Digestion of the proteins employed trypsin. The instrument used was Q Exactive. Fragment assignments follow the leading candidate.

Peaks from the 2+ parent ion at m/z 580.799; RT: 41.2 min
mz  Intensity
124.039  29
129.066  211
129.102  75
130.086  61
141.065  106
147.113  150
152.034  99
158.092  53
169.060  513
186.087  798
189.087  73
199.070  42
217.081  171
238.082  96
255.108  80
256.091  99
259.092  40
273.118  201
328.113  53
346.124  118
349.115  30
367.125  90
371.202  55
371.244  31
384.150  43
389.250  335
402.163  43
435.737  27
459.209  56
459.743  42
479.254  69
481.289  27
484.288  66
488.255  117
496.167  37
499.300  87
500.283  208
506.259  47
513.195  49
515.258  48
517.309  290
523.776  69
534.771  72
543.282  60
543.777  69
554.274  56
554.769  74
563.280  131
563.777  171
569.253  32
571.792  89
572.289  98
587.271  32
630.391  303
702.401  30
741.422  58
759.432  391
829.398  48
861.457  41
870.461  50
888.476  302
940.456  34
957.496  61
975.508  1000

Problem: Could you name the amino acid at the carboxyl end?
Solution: That is lysine (K).

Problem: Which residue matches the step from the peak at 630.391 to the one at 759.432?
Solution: With a residue mass of 129.043, glutamate (E) matches the gap of 129.041.

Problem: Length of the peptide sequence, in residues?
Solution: The peptide is 9 residues long.

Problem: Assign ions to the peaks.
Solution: 147.113: y1 +K; 389.250: y2 +K[+114.0429]; 517.309: y3 +Q; 630.391: y4 +I; 759.432: y5 +E; 888.476: y6 +E; 975.508: y7 +S; 488.255: y7²⁺; 186.087: b2 +GQ; 273.118: b3 +S; 402.163: b4 +E; 129.102: y1-H2O; 130.086: y1-NH3; 499.300: y3-H2O; 500.283: y3-NH3; 741.422: y5-H2O; 870.461: y6-H2O; 435.737: y6-H2O²⁺; 957.496: y7-H2O; 479.254: y7-H2O²⁺; 543.282: y8-H2O²⁺; 543.777: y8-NH3²⁺; 169.060: b2-NH3; 255.108: b3-H2O; 256.091: b3-NH3; 384.150: b4-H2O; 513.195: b5-H2O; 158.092: a2; 571.792: p-H2O²⁺; 572.289: p-NH3²⁺; 189.087: int SE-CO; 199.070: int SE-H2O; 217.081: int SE; 259.092: int EE; 328.113: int SEE-H2O; 346.124: int SEE; 371.202: int QK[+114.0429]; 459.209: int SEEI; 484.288: int IQK[+114.0429]

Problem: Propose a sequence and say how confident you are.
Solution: GQSEEIQK[+114.0429]K (confidence 99%)

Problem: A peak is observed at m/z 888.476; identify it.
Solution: The signal at m/z 888.476 is annotated y6: the last 6 residues (EEIQKK), charge 1+.